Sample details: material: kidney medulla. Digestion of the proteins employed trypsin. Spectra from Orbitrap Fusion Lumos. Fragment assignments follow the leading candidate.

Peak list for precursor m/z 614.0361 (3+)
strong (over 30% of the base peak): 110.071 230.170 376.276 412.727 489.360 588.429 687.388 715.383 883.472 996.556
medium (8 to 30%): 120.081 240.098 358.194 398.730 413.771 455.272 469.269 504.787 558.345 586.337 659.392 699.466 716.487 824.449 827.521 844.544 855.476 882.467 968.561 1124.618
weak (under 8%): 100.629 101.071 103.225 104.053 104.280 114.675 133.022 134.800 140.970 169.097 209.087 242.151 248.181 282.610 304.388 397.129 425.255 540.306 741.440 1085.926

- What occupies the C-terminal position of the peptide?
  Lysine, i.e. K.

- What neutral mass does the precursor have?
  Neutral mass: 1839.086 Da; formula: (m/z − 1.00728) × 3.

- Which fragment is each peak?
  y1 (376.28), y2 (489.36), y3 (588.43), y4 (716.49), y5 (844.54), b3 (586.34), b4 (715.38), b6 (883.47), b7 (996.56), b8 (1124.62), y4-NH3 (699.47), y5-NH3 (827.52), a3 (558.35), a4 (687.39), a6 (855.48), a7 (968.56), internal PA (169.10), internal IQ (242.15), Imm-Q (101.07), whole tag (230.17)

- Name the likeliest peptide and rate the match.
  (+229.16)-LENEPAIQQVLK(+229.16)
Confidence: 99%

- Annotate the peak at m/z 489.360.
  m/z 489.360 is due to y2, that is, the last 2 residues (LK), charge 1+.

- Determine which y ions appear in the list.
  y1, y2, y3, y4 and y5.